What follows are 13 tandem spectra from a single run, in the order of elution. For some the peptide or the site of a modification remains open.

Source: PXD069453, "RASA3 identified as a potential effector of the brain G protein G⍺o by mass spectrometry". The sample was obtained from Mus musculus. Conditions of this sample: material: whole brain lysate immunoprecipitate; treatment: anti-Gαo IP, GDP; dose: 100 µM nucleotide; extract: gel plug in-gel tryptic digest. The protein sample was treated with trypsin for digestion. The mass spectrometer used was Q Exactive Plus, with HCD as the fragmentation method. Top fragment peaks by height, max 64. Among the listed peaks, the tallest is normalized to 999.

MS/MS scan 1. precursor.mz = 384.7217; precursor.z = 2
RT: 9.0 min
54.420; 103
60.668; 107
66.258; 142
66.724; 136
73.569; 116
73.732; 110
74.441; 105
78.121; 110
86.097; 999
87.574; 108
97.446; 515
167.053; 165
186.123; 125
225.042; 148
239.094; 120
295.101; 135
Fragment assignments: nothing assigned
Suggested sequence: no peptide assigned

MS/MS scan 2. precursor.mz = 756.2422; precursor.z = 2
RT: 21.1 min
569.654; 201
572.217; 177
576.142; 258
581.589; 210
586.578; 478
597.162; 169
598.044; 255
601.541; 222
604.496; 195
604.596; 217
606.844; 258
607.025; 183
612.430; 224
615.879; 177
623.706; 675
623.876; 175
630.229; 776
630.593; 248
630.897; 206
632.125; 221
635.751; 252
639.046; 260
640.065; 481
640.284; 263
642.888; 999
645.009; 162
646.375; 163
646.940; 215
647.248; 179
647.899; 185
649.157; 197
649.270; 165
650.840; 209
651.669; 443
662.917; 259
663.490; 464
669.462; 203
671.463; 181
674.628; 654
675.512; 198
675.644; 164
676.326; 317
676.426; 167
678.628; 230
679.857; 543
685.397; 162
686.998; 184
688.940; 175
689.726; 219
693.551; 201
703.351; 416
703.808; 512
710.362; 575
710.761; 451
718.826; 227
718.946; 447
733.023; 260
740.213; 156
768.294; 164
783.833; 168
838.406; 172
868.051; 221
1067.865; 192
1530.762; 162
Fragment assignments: nothing assigned
Suggested sequence: no confident match

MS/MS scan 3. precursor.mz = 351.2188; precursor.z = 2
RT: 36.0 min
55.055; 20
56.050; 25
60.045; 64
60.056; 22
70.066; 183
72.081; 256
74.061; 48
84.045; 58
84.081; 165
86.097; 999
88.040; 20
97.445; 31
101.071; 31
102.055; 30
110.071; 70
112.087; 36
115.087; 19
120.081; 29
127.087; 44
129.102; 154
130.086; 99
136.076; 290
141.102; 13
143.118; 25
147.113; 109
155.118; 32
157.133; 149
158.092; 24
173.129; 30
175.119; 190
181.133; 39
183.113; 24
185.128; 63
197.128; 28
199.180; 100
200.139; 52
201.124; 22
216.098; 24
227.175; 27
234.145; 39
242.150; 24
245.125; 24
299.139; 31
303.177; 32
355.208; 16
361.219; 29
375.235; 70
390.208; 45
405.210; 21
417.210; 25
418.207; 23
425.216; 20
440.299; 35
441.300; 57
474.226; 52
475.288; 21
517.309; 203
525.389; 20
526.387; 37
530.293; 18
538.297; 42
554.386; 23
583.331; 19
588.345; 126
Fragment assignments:
mz,ion
86.097,Imm-L/I
72.081,Imm-V
517.309,y5
175.119,y1
157.133,a2
588.345,y6
60.045,Imm-S
185.128,b2
112.087,Imm-R-NH3
361.219,y3
158.092,y1-NH3
242.150,b3
245.125,y2-NH3
Suggested sequence: LAGVVSR, toss-up, 50%; else something unlisted, toss-up, 50%

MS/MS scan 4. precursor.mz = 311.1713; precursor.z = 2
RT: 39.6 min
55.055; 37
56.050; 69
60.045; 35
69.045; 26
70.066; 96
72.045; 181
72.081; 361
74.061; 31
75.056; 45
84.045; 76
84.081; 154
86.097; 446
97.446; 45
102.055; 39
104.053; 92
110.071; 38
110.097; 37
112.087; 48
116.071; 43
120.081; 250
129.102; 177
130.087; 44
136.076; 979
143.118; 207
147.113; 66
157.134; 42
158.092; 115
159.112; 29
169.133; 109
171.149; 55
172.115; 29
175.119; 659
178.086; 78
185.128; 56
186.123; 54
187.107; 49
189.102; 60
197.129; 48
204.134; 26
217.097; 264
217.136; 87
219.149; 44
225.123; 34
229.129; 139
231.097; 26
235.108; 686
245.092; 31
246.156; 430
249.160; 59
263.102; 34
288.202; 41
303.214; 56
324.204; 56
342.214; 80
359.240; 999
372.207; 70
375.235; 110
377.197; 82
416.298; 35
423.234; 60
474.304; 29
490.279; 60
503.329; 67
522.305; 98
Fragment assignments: nothing assigned
Suggested sequence: no confident match

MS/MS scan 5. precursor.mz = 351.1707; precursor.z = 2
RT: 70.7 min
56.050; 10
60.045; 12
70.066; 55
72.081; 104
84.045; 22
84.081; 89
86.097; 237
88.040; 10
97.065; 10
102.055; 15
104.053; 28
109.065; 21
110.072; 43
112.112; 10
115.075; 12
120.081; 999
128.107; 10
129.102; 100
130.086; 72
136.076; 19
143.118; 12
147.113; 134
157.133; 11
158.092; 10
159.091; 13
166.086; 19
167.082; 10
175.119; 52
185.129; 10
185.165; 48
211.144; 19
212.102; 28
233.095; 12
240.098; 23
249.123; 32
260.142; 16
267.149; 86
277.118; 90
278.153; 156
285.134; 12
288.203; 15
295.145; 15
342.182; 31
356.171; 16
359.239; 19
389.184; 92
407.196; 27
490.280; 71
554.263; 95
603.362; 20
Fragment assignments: nothing assigned
Suggested sequence: no reliable match

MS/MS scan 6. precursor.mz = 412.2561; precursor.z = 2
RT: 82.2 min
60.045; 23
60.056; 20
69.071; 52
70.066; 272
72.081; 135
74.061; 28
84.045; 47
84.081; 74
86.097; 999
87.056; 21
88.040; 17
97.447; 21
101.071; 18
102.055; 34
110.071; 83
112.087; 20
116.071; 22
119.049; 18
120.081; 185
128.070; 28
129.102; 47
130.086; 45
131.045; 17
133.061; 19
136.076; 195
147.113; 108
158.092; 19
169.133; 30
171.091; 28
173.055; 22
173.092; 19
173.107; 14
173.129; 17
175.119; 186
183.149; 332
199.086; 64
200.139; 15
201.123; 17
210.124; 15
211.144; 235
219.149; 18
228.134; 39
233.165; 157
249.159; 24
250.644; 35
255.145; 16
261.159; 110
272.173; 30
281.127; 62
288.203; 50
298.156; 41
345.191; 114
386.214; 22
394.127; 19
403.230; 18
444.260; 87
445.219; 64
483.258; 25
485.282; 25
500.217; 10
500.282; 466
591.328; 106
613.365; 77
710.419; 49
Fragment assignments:
mz,ion
86.097,Imm-L/I
500.282,y4
183.149,a2
70.066,Imm-P
211.144,b2
175.119,y1
613.365,y5
710.419,y6
250.644,y4(2+)
483.258,y4-NH3
112.087,Imm-R-NH3
158.092,y1-NH3
403.230,y3
88.040,Imm-D
Suggested sequence: LPIPIDR, likely, 80%; else something unlisted, long shot, 20%

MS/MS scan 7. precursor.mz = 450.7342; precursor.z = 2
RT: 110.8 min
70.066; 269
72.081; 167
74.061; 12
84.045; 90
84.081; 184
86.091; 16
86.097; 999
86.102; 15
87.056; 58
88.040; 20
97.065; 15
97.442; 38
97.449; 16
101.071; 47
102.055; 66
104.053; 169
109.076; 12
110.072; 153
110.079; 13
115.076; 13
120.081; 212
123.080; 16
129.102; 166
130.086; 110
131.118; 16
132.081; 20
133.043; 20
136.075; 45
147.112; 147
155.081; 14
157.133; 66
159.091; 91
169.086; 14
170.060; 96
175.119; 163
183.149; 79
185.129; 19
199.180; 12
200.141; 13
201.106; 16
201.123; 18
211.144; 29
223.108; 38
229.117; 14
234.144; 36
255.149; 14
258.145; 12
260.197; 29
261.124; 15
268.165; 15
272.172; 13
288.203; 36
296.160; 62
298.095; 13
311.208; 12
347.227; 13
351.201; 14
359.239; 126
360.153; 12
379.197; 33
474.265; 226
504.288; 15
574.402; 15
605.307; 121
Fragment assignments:
mz,ion
86.097,Imm-L/I
474.265,y4
104.053,Imm-M
175.119,y1
359.239,y3
605.307,y5
84.045,a1
157.133,AL-CO internal
296.160,b3
101.071,Imm-Q
288.203,y2
88.040,Imm-D
185.129,AL internal
268.165,a3
155.081,a2
Suggested sequence: (pyro)-QALMDAIR, likely, 65%; else something unlisted, long shot, 35%

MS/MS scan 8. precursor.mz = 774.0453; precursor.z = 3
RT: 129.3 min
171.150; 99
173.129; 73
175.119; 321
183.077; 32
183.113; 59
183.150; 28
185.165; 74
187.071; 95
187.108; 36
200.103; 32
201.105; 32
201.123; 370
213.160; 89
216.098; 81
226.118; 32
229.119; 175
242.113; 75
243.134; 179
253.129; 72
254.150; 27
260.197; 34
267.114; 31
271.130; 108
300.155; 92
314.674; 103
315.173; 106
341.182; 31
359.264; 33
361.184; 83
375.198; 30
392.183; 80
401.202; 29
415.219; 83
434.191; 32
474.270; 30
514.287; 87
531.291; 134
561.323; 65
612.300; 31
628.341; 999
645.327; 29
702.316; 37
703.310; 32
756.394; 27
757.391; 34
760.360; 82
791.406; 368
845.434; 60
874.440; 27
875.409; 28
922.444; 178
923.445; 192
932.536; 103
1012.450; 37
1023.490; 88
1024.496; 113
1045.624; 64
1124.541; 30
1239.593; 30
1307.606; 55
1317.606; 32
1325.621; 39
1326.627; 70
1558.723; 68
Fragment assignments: nothing assigned
Suggested sequence: none found

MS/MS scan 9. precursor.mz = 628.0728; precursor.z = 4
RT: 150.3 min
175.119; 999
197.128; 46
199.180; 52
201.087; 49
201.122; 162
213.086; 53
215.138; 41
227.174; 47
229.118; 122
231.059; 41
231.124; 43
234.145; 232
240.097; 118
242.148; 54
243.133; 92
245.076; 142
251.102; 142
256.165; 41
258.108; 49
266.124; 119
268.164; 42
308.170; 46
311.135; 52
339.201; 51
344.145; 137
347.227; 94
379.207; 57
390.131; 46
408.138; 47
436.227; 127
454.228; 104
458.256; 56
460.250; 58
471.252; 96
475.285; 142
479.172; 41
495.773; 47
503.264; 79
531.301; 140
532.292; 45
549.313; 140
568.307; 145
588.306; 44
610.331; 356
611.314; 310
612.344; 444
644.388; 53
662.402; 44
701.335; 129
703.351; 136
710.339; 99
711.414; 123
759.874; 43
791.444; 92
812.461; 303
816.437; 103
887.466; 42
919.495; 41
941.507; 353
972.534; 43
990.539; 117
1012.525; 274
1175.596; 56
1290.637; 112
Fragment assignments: nothing assigned
Suggested sequence: no peptide assigned

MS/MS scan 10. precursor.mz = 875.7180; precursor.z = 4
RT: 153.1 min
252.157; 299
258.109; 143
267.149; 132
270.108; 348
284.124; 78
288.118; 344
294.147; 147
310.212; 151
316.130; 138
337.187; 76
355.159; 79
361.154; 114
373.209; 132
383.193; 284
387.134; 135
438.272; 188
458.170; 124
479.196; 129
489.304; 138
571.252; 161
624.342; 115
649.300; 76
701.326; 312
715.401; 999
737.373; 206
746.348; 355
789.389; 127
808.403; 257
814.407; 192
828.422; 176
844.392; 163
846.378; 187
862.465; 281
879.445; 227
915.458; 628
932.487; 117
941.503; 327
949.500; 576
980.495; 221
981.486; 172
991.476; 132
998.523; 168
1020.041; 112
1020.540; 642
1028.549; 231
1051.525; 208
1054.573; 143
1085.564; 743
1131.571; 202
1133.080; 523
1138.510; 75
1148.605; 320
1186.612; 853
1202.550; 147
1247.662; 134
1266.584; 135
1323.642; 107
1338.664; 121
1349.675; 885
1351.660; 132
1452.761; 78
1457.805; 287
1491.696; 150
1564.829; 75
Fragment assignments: nothing assigned
Suggested sequence: unassigned

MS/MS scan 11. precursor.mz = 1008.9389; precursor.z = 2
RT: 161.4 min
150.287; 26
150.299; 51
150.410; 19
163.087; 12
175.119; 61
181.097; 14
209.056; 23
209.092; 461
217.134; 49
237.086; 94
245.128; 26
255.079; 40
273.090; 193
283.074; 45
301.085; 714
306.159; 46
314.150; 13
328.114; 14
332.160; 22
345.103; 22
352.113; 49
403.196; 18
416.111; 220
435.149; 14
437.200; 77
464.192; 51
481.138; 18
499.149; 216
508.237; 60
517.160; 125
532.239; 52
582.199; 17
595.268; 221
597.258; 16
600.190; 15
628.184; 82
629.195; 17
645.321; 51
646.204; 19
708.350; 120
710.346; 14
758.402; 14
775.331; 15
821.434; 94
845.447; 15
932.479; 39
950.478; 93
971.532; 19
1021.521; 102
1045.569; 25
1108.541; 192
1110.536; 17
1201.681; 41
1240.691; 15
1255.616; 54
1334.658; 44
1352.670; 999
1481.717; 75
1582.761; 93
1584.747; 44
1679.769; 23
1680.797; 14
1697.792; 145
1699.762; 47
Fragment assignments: nothing assigned
Suggested sequence: unknown

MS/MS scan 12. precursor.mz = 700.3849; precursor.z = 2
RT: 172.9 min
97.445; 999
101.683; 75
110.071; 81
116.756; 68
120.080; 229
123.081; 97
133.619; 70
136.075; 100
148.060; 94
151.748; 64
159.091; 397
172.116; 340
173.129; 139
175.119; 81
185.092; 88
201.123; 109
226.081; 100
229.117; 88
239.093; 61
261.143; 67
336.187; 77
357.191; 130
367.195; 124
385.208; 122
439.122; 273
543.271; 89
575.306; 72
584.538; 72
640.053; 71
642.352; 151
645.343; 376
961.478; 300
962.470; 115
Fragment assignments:
mz,ion
159.091,Imm-W
645.343,y6
357.191,b3
385.208,PSLS internal
148.060,y1
543.271,b4
261.143,y2
Suggested sequence: GLWWLVPSLSLE, very likely, 90%
PTMs: none
Taxon: Mus musculus

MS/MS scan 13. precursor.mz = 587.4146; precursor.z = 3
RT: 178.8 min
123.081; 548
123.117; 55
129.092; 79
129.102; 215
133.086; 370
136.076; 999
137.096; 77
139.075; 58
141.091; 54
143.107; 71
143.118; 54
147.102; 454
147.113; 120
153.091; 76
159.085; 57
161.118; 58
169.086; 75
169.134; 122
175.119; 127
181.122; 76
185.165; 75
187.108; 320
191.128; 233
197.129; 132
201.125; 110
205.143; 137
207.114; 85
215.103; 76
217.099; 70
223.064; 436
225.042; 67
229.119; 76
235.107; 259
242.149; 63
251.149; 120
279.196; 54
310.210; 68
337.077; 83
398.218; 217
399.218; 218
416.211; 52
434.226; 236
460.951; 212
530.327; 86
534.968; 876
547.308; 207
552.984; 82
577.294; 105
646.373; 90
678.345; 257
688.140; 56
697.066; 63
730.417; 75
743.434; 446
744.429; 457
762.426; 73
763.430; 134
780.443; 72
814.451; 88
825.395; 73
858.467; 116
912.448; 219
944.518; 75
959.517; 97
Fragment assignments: nothing assigned
Suggested sequence: unknown